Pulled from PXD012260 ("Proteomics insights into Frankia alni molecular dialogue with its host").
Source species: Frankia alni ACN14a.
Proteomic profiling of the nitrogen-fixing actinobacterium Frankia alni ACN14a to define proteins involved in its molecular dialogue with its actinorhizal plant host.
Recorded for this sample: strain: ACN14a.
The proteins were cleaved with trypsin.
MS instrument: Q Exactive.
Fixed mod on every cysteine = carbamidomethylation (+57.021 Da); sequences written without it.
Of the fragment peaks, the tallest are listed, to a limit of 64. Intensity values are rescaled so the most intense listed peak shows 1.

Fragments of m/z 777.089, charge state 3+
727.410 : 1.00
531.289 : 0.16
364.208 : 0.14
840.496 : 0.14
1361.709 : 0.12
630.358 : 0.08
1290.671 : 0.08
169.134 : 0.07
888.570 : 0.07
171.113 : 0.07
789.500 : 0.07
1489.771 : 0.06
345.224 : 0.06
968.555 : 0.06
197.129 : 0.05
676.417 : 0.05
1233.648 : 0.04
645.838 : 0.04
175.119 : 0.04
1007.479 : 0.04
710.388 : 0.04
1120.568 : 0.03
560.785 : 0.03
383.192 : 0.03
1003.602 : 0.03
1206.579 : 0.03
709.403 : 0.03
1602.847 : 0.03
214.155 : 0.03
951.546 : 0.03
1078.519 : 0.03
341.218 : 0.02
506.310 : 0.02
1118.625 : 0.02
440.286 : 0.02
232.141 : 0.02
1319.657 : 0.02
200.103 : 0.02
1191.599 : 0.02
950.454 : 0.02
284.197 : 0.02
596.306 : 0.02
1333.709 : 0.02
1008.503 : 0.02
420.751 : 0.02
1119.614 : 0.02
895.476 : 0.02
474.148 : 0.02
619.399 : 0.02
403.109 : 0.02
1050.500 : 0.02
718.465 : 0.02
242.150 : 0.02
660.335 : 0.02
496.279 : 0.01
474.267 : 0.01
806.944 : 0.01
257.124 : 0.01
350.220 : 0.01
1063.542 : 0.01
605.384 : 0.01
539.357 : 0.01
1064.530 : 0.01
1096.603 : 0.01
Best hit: AVIGVVHIVDDDGAQLPVGEIGR
P(correct): 0.99
Calculated monoisotopic mass: 2328.2438 Da | Matched intensity: 86% | Source protein: Acyl-CoA synthetase, long-chain fatty acid:CoA ligase (FRAAL1640, Q0RQ81) | Residues: 340-362 | Species: Frankia alni
Fragment ions:
727.410 : 1.00 y7
531.289 : 0.16 y5
364.208 : 0.14 y7 2+
840.496 : 0.14 y8
1361.709 : 0.12 b14
630.358 : 0.08 y6
1290.671 : 0.08 b13
169.134 : 0.07 internal PV-CO
888.570 : 0.07 b9
171.113 : 0.07 b2
789.500 : 0.07 b8
1489.771 : 0.06 b15
345.224 : 0.06 y3
968.555 : 0.06 y9
197.129 : 0.05 internal PV
676.417 : 0.05 b7
1233.648 : 0.04 b12
645.838 : 0.04 b13 2+
175.119 : 0.04 y1
1007.479 : 0.04 ?
710.388 : 0.04 y7-NH3
1120.568 : 0.03 ?
560.785 : 0.03 ?
383.192 : 0.03 internal PVGE
1003.602 : 0.03 b10
1206.579 : 0.03 ?
709.403 : 0.03 y7-H2O
1602.847 : 0.03 b16
214.155 : 0.03 internal QL-CO
951.546 : 0.03 ?
1078.519 : 0.03 ?
341.218 : 0.02 b4
506.310 : 0.02 ?
1118.625 : 0.02 b11
440.286 : 0.02 b5
232.141 : 0.02 y2
1319.657 : 0.02 ?
200.103 : 0.02 internal AQ
1191.599 : 0.02 ?
950.454 : 0.02 ?
284.197 : 0.02 b3
596.306 : 0.02 ?
1333.709 : 0.02 a14
1008.503 : 0.02 ?
420.751 : 0.02 y8 2+
1119.614 : 0.02 ?
895.476 : 0.02 ?
474.148 : 0.02 ?
619.399 : 0.02 ?
403.109 : 0.02 internal DDDG
1050.500 : 0.02 ?
718.465 : 0.02 ?
242.150 : 0.02 internal QL
660.335 : 0.02 ?
496.279 : 0.01 internal PVGEI
474.267 : 0.01 y4
806.944 : 0.01 ?
257.124 : 0.01 internal GAQ
350.220 : 0.01 internal VHI
1063.542 : 0.01 ?
605.384 : 0.01 ?
539.357 : 0.01 b6
1064.530 : 0.01 ?
1096.603 : 0.01 y11